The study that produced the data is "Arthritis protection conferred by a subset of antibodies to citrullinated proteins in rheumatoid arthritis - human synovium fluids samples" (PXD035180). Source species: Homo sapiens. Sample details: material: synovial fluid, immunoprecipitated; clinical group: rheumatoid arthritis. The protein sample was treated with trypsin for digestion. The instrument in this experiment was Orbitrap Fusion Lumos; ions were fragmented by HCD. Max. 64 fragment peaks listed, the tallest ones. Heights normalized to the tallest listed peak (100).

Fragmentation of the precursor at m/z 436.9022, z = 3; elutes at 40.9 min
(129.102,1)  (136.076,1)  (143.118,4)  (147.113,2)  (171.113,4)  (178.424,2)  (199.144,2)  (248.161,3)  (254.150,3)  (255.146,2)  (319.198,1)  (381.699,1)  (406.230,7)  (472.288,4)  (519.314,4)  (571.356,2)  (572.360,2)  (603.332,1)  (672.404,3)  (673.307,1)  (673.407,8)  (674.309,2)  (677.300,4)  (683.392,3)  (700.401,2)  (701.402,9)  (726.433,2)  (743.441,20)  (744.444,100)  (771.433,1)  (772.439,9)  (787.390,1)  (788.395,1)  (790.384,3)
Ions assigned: 147.113 y1 | 248.161 y2 | 319.198 y3 | 406.230 y4 | 519.314 y5 | 677.300 b5 | 790.384 b6 | 129.102 y1-H2O
Proposed peptide: TW[+3.9949]RNDLISATK
ID confidence: 0.35